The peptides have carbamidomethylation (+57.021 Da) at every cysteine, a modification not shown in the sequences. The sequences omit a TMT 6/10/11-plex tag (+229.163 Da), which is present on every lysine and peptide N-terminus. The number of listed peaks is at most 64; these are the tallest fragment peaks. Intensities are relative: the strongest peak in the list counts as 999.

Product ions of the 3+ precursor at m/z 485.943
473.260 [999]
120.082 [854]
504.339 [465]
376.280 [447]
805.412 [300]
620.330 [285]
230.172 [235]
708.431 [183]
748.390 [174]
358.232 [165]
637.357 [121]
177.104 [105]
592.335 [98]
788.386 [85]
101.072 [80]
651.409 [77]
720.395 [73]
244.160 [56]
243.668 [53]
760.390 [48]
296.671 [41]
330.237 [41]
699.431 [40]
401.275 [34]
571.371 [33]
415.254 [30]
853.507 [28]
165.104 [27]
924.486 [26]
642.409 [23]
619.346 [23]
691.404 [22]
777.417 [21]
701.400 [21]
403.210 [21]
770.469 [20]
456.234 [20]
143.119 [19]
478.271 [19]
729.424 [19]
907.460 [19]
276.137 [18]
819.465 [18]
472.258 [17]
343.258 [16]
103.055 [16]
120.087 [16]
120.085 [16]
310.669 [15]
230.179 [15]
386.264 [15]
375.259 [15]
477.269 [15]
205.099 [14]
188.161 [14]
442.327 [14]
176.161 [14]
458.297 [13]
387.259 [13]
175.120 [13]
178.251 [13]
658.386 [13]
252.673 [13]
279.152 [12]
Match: QDFQGFQK
How sure: very high, 99%
Other candidates: none
Chemical formula: C61[13C]8H104N14[15N]2O18; Monoisotopic mass: 1454.7924 Da; Explained intensity: 84%; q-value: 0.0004; Protein's organism: Desulfitobacterium hafniense
Explained peaks: 101.072: imm. Q | 120.082: imm. F | 177.104: int. GF-CO | 205.099: int. GF | 230.172: cleaved tag | 244.160: y2-NH3²⁺ | 252.673: y2²⁺ | 276.137: int. FQ | 330.237: a1 | 358.232: b1 | 376.280: y1 | 456.234: b2-NH3 | 473.260: b2 | 504.339: y2 | 592.335: a3 | 620.330: b3 | 651.409: y3 | 691.404: y4-NH3 | 708.431: y4 | 720.395: a4 | 748.390: b4 | 777.417: a5 | 788.386: b5-NH3 | 805.412: b5 | 819.465: y5-NH3

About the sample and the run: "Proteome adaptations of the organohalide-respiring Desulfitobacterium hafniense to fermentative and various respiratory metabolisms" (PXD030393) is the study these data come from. This sample is of Desulfitobacterium hafniense DCB-2 origin. Sample conditions: strain: DCB-2; material: cells; extract: OFF-Gel peptide fraction; fraction: 06. The proteins were cleaved with trypsin. Instrument: Orbitrap Fusion Lumos; fragmentation: HCD.